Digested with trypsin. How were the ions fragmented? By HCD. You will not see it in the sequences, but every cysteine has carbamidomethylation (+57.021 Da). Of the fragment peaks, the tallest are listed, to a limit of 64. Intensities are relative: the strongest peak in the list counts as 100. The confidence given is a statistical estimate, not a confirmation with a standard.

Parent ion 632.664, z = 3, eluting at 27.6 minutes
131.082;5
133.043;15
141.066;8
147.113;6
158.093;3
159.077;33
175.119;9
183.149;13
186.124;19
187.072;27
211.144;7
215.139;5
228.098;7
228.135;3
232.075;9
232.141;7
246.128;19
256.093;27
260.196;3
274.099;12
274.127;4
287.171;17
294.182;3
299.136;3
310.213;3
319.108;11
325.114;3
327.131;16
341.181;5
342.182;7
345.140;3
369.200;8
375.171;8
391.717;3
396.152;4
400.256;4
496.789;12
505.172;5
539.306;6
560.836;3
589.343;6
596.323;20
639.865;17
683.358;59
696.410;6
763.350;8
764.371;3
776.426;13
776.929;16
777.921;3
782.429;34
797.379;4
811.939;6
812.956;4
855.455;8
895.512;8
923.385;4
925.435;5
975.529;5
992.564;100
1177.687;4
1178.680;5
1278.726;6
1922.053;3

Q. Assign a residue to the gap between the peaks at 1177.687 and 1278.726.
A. The match is threonine (T): gap 101.039, residue mass 101.048.

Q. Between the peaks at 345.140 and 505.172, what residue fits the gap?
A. The residue matching the gap of 160.032 is cysteine (C) with carbamidomethylation, residue mass 160.031.

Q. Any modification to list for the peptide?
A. No, none.

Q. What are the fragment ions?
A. 175.119 (y1), 232.141 (y2), 369.200 (y3), 539.306 (y5), 596.323 (y6), 683.358 (y7), 342.182 (y7 2+), 782.429 (y8), 391.717 (y8 2+), 895.512 (y9), 992.564 (y10), 496.789 (y10 2+), 560.836 (y11 2+), 1177.687 (y12), 589.343 (y12 2+), 1278.726 (y13), 639.865 (y13 2+), 696.410 (y14 2+), 776.426 (y15 2+), 811.939 (y16 2+), 855.455 (y17 2+), 187.072 (b2), 345.140 (b4), 505.172 (b5), 158.093 (y1-NH3), 975.529 (y10-NH3), 256.093 (b3-H2O), 327.131 (b4-H2O), 159.077 (a2), 183.149 (internal PI-CO), 186.124 (internal GK), 211.144 (internal PI), 215.139 (internal IT), 228.135 (internal GGI), 232.075 (internal AC), 287.171 (internal TGK), 310.213 (internal PIV), 319.108 (internal SAC), 375.171 (internal CIT), 400.256 (internal ITGK), 133.043 (imm(C(cam))), 776.929 (y15 2+ 13C)

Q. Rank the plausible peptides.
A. DASACITGKPIVSGGIHGR [0.99]

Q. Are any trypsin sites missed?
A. No, none.

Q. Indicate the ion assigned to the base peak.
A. m/z: 992.564 | Ion: y10 | Description: the last 10 residues (PIVSGGIHGR), charge 1+

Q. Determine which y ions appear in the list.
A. y1, y2, y3, y5, y6, y7, y8, y9, y10, y11, y12, y13, y14, y15, y16 and y17.

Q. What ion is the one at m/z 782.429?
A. The peak at m/z 782.429 comes from y8, that is, the last 8 residues (VSGGIHGR), charge 1+.